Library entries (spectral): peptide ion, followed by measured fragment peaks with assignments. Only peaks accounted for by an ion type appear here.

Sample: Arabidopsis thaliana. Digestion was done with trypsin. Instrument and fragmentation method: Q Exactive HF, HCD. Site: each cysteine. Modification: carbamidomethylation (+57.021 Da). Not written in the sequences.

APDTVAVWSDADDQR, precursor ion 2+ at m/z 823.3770
```
992.407 999 = y8
1162.509 907 = y10
303.177 756 = y2
1091.477 578 = y9
806.324 505 = y7
555.277 395 = b6
484.241 381 = b5
456.248 343 = a5
385.173 302 = b4
314.134 294 = internal PDT
286.154 286 = y2-NH3
466.228 281 = b5-H2O
654.350 280 = b7
296.124 256 = internal PDT-H2O
284.124 252 = b3
367.158 208 = b4-H2O
537.266 203 = b6-H2O
413.205 190 = internal PDTV
604.271 105 = y5
175.119 105 = y1
141.102 97 = a2
636.336 97 = b7-H2O
1261.584 96 = y11
```
Confidence: firm, 99%